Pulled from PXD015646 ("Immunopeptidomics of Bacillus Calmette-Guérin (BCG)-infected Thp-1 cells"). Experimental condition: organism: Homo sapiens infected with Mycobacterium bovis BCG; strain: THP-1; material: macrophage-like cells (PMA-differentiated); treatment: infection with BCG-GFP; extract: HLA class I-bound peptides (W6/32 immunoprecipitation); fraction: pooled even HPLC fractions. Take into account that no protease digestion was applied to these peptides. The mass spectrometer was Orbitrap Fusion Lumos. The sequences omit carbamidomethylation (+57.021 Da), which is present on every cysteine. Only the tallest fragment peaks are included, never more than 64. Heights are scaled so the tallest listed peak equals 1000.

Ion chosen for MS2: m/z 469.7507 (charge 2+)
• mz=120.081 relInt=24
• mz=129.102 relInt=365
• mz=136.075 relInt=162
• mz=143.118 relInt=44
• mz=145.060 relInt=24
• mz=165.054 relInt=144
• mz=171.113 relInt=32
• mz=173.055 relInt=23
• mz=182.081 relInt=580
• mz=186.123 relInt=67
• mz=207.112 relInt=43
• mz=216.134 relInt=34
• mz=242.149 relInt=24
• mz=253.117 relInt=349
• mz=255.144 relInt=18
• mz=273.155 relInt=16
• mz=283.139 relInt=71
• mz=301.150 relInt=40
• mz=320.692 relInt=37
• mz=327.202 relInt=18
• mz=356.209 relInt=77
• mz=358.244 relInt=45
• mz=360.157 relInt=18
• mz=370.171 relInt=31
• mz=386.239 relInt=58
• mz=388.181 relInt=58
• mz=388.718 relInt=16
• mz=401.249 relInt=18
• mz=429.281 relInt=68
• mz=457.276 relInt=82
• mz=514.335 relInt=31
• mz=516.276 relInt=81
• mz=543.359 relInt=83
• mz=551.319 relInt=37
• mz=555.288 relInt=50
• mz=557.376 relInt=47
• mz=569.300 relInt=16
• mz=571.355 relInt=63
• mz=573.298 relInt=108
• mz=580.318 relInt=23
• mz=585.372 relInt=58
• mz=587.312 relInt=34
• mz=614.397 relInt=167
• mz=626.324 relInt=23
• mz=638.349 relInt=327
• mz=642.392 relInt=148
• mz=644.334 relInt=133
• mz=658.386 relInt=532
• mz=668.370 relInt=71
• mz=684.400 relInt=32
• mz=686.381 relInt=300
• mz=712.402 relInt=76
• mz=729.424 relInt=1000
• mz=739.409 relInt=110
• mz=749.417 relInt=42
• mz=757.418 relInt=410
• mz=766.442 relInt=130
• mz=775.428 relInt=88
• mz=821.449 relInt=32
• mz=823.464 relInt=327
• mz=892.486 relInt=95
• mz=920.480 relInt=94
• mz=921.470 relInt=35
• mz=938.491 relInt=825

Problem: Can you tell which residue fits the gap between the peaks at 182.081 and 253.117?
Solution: The two peaks differ by 71.036; this matches alanine (A), residue mass 71.037.

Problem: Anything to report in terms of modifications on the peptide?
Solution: None to report.

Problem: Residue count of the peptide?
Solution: It contains 9 residues.

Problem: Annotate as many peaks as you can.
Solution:
- 136.08: immonium Y
- 143.12: int. GI-CO
- 145.06: a2
- 171.11: int. GI
- 173.06: b2
- 182.08: y1
- 186.12: int. GK
- 216.13: int. KS
- 242.15: int. GIA
- 253.12: y2
- 273.16: a3
- 283.14: b3-H2O
- 301.15: b3
- 370.17: b4-H2O
- 386.24: int. SKGI
- 388.18: b4
- 401.25: int. GKSK
- 516.28: b5
- 551.32: y5
- 555.29: b6-H2O
- 573.30: b6
- 638.35: y6
- 658.39: a7
- 668.37: b7-H2O
- 686.38: b7
- 729.42: a8
- 739.41: b8-H2O
- 749.42: y7-NH3
- 757.42: b8
- 766.44: y7
- 823.46: y8
- 938.49: parent

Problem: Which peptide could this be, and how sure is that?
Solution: DGKSKGIAY (prob. 99%)

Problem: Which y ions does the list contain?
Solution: y1, y2, y5, y6, y7 and y8.

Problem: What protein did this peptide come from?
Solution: Nucleolin (NCL, P19338, Homo sapiens), residues 425 to 433.